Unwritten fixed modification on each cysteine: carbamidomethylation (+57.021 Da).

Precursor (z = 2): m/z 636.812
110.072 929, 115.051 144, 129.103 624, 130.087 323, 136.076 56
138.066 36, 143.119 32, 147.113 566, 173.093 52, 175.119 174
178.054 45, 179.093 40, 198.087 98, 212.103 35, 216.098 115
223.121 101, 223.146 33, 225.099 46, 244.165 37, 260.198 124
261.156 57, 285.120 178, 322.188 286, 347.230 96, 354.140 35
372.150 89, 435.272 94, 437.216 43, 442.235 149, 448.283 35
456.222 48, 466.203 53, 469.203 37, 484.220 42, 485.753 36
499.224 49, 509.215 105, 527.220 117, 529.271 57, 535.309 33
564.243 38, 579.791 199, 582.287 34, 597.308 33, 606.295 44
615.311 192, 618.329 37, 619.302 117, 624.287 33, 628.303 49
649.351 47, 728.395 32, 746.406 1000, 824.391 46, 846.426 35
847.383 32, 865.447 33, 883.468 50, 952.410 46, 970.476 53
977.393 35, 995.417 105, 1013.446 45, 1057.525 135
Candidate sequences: {"(+43.01)-ATSSHPNSTSLK": "99%"}
Chemical formula: C51H85N17O21 | Theoretical neutral mass: 1271.6106 Da | Backbone bonds with an ion: 11 of 11 | From protein: E3 ubiquitin/ISG15 ligase TRIM25 (TRIM25, Q14258) | Taxon: Homo sapiens | Neutral mass: 1271.609 Da
Ion assignments: [(147.113, "y1"), (260.198, "y2"), (347.230, "y3"), (448.283, "y4"), (535.309, "y5"), (649.351, "y6"), (746.406, "y7"), (883.468, "y8"), (442.235, "y8(2+)"), (485.753, "y9(2+)"), (1057.525, "y10"), (529.271, "y10(2+)"), (579.791, "y11(2+)"), (115.051, "b1"), (216.098, "b2"), (527.220, "b5"), (1013.446, "b10"), (129.103, "y1-18"), (130.087, "y1-17"), (728.395, "y7-18"), (865.447, "y8-18"), (198.087, "b2-18"), (285.120, "b3-18"), (372.150, "b4-18"), (509.215, "b5-18"), (995.417, "b10-18"), (499.224, "a5"), (628.303, "precursor-17(2+)"), (212.103, "internal-PN"), (225.099, "internal-SH"), (110.072, "Imm-H")]

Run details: The biological material was derived from Homo sapiens. Proteolytic enzyme: trypsin. Note that fragmentation was by HCD.